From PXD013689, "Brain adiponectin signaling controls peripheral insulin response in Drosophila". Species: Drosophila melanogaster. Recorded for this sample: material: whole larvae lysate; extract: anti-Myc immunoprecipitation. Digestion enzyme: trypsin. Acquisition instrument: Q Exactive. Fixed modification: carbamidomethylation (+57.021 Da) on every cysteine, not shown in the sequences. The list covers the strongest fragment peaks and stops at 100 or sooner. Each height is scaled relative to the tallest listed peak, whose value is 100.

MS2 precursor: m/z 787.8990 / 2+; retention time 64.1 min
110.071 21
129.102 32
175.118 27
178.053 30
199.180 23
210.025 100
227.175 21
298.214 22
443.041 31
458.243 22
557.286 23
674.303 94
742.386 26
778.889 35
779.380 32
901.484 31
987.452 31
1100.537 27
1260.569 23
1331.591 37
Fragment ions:
  175.12 y1 +R
  674.30 y6
  227.18 b2 +IL
  298.21 b3 +A
  458.24 b4 +C
  901.48 b8
  1331.59 y12-17
  199.18 a2
  778.89 parent-18^2
  779.38 parent-17^2
Assignment: ILACISSRPGQCGR - 0.90
Mass error: +1.1 ppm
Share of listed intensity explained: 50%
Bond coverage: 5 of 13
Taxon: Drosophila melanogaster